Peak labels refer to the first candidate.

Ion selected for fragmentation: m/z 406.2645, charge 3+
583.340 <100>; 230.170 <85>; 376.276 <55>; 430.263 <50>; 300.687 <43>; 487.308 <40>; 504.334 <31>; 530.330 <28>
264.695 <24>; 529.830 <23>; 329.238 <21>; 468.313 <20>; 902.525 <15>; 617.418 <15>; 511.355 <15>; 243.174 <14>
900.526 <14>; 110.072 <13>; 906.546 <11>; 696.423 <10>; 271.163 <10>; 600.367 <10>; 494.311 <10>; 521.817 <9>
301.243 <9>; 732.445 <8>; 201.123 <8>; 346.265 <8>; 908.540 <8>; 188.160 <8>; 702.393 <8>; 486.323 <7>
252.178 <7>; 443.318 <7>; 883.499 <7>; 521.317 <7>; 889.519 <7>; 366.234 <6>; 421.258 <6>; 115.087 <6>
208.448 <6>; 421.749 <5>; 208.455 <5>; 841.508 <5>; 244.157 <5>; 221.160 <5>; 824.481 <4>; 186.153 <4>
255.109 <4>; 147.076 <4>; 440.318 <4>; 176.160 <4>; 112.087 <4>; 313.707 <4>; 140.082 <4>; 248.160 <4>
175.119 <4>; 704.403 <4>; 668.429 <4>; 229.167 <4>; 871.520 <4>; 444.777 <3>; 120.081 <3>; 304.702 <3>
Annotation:
112.087 imm R-NH3
230.170 whole tag
244.157 y3-NH3++
300.687 b3++
376.276 y1
421.258 b6++
486.323 y3-H2O
487.308 y3-NH3
504.334 y3
583.340 b3-NH3
600.367 b3
617.418 y4
696.423 b4-NH3
824.481 b6-NH3
841.508 b6
Leading candidate: [TMT6plex]-DRVIGAK[TMT6plex]
Confidence: 65%
Competing matches: anything else (confidence 35%)

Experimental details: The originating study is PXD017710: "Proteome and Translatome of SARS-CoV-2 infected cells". Species sampled: Homo sapiens. Sample conditions: run type: fraction series; material: cells; fraction: 5. Proteins were proteolysed with trypsin. Measured on Q Exactive HF (HCD).